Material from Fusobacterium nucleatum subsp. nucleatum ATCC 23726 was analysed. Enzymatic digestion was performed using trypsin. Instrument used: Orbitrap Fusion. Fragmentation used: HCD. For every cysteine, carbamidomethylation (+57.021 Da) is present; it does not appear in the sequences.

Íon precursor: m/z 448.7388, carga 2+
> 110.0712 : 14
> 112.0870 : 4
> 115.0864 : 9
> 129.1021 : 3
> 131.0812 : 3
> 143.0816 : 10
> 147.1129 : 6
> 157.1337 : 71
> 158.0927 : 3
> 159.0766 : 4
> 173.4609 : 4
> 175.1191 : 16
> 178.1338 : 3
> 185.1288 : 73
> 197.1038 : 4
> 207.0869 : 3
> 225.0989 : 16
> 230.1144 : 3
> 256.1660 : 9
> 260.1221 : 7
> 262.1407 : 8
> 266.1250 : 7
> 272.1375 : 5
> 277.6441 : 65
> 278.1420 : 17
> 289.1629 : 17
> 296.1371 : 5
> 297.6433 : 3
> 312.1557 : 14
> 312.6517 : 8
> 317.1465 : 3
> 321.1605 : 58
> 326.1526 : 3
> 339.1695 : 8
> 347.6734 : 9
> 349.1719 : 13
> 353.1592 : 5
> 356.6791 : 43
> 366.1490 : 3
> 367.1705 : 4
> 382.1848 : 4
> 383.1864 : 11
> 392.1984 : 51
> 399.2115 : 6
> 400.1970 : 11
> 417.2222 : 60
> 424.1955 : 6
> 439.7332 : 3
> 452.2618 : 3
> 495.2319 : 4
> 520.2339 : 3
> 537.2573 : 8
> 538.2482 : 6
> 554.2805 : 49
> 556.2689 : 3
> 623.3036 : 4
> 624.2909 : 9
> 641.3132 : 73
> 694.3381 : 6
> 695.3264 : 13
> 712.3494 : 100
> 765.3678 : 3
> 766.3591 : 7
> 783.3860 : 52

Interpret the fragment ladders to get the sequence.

The precursor ion (m/z 448.7388, charge 2+) has a neutral mass of 895.463 Da.

The y ladder begins at 19.018 (water plus a proton) and is read from the C-terminus:
y1 175.1191: +156.1013 = R
y2 289.1629: +114.0438 = N
y3 417.2222: +128.0593 = Q
y4 554.2805: +137.0583 = H
y5 641.3132: +87.0327 = S
y6 712.3494: +71.0362 = A
y7 783.3860: +71.0366 = A
Delta (MH+ - last y): 113.08 = L/I

From a start of one proton (1.007), the b ions read from the N-terminal end:
b2 185.1288: +184.1215 = maybe A + L/I; order not shown
b3 256.1660: +71.0372 = A

The matched peptide is LAASHQNR, calculated mass 895.462 Da. Caveat: nothing in these steps tells L from I.

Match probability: 0.99
Ions assigned:
  110.0712 Imm-H
  112.0870 Imm-R-NH3
  115.0864 internal AA-CO
  131.0812 internal AS-CO
  143.0816 internal AA
  157.1337 a2
  158.0927 y1-NH3
  159.0766 internal AS
  175.1191 y1
  185.1288 b2
  197.1038 internal SH-CO
  207.0869 internal SH-H2O
  225.0989 internal SH
  230.1144 internal AAS
  256.1660 b3
  266.1250 internal HQ
  272.1375 y2-NH3
  277.6441 y4++
  289.1629 y2
  296.1371 internal ASH
  312.1557 y5-H2O++
  321.1605 y5++
  347.6734 y6-H2O++
  353.1592 internal SHQ
  356.6791 y6++
  367.1705 internal AASH
  392.1984 y7++
  399.2115 y3-H2O
  400.1970 y3-NH3
  417.2222 y3
  424.1955 internal ASHQ
  439.7332 prec-H2O++
  537.2573 y4-NH3
  554.2805 y4
  623.3036 y5-H2O
  624.2909 y5-NH3
  641.3132 y5
  694.3381 y6-H2O
  695.3264 y6-NH3
  712.3494 y6
  766.3591 y7-NH3
  783.3860 y7